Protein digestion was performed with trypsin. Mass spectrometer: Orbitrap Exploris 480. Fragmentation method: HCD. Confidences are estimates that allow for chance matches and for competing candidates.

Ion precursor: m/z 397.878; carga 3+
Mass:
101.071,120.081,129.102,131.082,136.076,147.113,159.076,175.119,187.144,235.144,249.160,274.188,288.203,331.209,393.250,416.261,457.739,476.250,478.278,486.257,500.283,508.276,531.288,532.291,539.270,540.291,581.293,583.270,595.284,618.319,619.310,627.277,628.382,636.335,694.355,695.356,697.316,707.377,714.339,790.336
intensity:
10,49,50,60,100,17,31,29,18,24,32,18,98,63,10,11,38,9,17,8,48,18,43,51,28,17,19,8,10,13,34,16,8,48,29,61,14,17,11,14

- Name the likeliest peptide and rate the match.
  KVEENNFGVR 0.99

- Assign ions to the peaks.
  Imm-F	120.081
y1+	175.119
y2+	274.188
y3+	331.209
y4+	478.278
b4+	486.257
b5-NH3+	583.270
b6-NH3+	697.316
b6+	714.339
Apparently also in the isolation window: SAQDFVK/2 at m/z 397.71, with y1+ 147.113, b2+ 159.076, y3+ 393.250, y4+ 508.276, y5+ 636.335, y6+ 707.377